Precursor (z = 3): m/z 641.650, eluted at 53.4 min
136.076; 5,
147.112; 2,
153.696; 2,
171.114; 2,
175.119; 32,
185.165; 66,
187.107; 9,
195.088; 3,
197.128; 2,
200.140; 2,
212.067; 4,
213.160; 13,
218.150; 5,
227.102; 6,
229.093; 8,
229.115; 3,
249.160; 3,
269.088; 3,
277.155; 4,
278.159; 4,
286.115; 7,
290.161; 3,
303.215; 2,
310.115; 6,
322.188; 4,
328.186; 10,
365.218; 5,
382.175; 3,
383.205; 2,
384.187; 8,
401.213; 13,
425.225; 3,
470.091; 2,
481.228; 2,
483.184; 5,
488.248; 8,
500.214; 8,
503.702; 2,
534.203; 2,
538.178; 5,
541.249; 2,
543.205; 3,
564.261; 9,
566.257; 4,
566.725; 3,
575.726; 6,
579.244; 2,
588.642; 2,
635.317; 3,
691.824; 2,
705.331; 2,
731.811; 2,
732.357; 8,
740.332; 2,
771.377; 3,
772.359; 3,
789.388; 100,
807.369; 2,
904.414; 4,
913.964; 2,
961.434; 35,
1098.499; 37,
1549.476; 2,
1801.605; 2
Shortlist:
* VIDVNNGLHGDGPFSPER, probability 99%
Modified residues: none | Calculated mass: 1921.9282 Da | Intensity explained: 74% | Bond coverage: 12 of 17 | Source protein: Probable butyrate kinase (buk, A0A0B6AFK1) | Protein's organism: Priestia megaterium | Order not fixed by the main ion series: V1-I2, V4-N5, N6-L8, P16-E17
Peak identities: 171.11 -> GL internal, 175.12 -> y1, 185.17 -> a2, 195.09 -> HG internal, 213.16 -> b2, 227.10 -> PE internal, 229.09 -> NN internal, 286.12 -> NNG internal, 310.12 -> HGD internal, 328.19 -> b3, 383.21 -> y3-18, 384.19 -> y3-17, 401.21 -> y3, 481.23 -> y9^2+, 488.25 -> y4, 635.32 -> y5, 691.82 -> y13^2+, 732.36 -> y6, 740.33 -> y14-17^2+, 771.38 -> y7-18, 772.36 -> y7-17, 789.39 -> y7, 904.41 -> y8, 961.43 -> y9, 1098.50 -> y10

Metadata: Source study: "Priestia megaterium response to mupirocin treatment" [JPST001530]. The biological source of the sample is Priestia megaterium NBRC 15308 = ATCC 14581. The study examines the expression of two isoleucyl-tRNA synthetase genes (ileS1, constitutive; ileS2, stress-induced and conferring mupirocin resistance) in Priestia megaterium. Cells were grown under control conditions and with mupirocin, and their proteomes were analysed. Conditions of this sample: strain: NBRC 15308 (ATCC 14581). The digestion used trypsin. Mass spectrometer: Q Exactive.